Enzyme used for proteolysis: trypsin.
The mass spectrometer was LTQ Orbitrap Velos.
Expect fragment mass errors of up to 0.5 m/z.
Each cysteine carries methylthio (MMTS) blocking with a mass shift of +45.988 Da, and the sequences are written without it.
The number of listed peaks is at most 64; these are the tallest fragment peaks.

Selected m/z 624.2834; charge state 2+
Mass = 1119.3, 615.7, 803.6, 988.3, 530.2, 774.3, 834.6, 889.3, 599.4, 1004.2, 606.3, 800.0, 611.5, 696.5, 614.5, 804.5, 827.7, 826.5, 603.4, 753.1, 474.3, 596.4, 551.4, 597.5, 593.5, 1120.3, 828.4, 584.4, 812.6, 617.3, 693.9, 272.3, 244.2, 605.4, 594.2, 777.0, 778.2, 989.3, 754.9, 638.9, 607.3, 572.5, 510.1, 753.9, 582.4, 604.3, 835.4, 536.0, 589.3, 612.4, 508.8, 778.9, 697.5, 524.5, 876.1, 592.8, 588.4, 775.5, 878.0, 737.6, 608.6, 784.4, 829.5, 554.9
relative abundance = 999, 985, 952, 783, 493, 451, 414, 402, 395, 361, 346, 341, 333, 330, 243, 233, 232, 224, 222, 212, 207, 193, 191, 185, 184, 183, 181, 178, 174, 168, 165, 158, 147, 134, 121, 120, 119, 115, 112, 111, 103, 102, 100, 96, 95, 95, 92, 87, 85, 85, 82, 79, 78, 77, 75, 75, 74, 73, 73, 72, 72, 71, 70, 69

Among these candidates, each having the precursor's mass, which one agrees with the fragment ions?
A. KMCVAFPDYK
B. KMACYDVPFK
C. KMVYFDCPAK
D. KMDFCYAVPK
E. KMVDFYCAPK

The answer is E, KMVDFYCAPK. Number of matched b and y ions: 3 for A, 4 for B, 5 for C, 6 for D and 9 for E.

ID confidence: confident, 99%
Annotated peaks: y_2+ = 244.2; b_4+ = 474.3; b_9++ or y_9-H2O++ = 551.4; y_6+ = 774.3; y_6+ isotope = 775.5; b_6+ = 784.4; y_7+ = 889.3; y_8+ = 988.3; y_8+ isotope = 989.3; b_8+ = 1004.2; y_9+ = 1119.3; y_9+ isotope = 1120.3